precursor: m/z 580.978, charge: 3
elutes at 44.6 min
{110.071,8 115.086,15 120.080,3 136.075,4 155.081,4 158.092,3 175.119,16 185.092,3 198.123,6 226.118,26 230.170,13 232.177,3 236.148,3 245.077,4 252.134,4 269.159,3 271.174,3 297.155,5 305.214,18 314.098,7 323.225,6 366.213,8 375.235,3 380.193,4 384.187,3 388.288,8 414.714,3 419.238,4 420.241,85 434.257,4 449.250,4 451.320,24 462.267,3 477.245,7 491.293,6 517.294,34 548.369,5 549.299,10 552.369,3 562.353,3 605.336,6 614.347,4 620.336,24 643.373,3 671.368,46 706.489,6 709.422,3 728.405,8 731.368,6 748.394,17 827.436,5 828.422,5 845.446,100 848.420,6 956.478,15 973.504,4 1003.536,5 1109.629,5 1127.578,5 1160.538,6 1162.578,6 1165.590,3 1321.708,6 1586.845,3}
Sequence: [TMTpro]-DPPGPQPQASSSIR (0.99)
Modified residues: a TMTpro tag on the N-terminus; Share of listed intensity explained: 70%; Bonds covered: 12 of 13; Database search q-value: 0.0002; Organism: Mus musculus; Measured neutral mass: 1739.912 Da; Order not shown by the fragments: S12-I13
Matched peaks: 175.119 (y1), 375.235 (y3), 462.267 (y4), 549.299 (y5), 620.336 (y6), 748.394 (y7), 845.446 (y8), 973.504 (y9), 1127.578 (y11), 420.241 (b1), 517.294 (b2), 614.347 (b3), 671.368 (b4), 158.092 (y1-NH3), 271.174 (y2-NH3), 731.368 (y7-NH3), 827.436 (y8-H2O), 828.422 (y8-NH3), 414.714 (y8-NH3++), 956.478 (y9-NH3), 643.373 (a4), 155.081 (internal-PG), 198.123 (internal-PQ-CO), 226.118 (internal-PQ), 252.134 (internal-PPG), 297.155 (internal-PQA), 380.193 (internal-PGPQ), 384.187 (internal-PQAS), 477.245 (internal-PPGPQ), 305.214 (tag ion)

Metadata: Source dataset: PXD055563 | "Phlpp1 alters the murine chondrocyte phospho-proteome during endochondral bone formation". The sample was taken from Mus musculus. Conditions of this sample: material: chondrocytes; extract: total protein (unenriched); fraction: 03. The proteins had been digested by trypsin. Note that the instrument was Orbitrap Fusion Lumos.